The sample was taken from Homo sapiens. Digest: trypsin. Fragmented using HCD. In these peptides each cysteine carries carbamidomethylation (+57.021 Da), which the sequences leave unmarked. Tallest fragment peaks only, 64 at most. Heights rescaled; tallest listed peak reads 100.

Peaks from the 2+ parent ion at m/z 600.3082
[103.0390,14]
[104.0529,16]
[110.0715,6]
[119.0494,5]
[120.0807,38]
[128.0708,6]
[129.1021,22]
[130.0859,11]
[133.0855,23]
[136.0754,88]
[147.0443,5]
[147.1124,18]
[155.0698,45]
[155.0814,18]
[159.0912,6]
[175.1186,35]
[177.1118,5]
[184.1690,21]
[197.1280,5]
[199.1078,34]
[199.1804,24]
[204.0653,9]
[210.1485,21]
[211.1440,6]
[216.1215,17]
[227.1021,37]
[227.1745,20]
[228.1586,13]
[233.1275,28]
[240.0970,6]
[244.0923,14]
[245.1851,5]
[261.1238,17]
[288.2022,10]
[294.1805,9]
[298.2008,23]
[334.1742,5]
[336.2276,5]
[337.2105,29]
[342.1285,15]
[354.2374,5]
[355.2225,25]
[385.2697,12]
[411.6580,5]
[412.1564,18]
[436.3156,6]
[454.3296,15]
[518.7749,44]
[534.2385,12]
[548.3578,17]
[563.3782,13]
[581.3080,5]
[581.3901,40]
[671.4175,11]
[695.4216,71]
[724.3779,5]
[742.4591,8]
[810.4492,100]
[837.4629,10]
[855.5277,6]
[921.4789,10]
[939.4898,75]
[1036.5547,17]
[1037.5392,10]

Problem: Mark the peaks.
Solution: 120.0807 = immonium F | 136.0754 = immonium Y | 175.1186 = y1 | 199.1078 = int. PE-CO | 199.1804 = int. LL-CO | 227.1021 = int. PE | 227.1745 = int. LL | 233.1275 = a2 | 261.1238 = b2 | 288.2022 = y2 | 342.1285 = int. PEN[Deamidated] | 518.7749 = y8++ | 548.3578 = y4 | 695.4216 = y5 | 810.4492 = y6 | 921.4789 = y7-H2O | 939.4898 = y7 | 1036.5547 = y8

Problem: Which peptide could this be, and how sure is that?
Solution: YPEN[Deamidated]FFLLR (prob. 99%)

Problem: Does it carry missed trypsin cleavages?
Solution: It has none.